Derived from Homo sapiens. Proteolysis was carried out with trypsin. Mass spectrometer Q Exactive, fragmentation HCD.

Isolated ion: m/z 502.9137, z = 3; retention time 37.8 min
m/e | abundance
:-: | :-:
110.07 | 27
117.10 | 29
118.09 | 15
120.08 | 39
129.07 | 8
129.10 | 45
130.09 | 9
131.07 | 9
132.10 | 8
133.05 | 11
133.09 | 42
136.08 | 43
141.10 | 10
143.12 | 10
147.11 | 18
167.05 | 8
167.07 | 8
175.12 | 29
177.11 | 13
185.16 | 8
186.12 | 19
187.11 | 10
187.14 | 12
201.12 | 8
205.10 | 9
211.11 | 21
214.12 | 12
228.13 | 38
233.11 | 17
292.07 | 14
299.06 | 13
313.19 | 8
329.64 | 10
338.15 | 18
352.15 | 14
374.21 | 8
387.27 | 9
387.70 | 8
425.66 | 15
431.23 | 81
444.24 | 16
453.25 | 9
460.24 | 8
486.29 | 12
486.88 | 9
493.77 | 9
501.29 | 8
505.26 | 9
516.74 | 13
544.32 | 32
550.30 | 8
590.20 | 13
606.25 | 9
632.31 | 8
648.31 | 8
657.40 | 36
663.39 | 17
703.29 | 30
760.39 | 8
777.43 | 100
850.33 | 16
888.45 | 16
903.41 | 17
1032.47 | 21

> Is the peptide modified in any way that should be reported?
Yes. To report: oxidation on M1, carbamidomethylation on C4 and oxidation on M7.

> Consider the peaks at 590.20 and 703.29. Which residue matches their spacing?
The spacing of 113.09 matches leucine or isoleucine (L/I), whose residue mass is 113.08.

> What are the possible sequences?
M[+15.9949]PAC[+57.0215]NIM[+15.9949]LLGAQR
Posterior probability: 0.99

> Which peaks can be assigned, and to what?
175.12 = y1; 374.21 = y3; 431.23 = y4; 544.32 = y5; 657.40 = y6; 590.20 = b5; 703.29 = b6; 850.33 = b7

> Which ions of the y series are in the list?
y1, y3, y4, y5 and y6.

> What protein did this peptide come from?
U4/U6 small nuclear ribonucleoprotein Prp31 (PRPF31, Q8WWY3), residues 244 to 256.

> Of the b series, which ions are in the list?
b5, b6 and b7.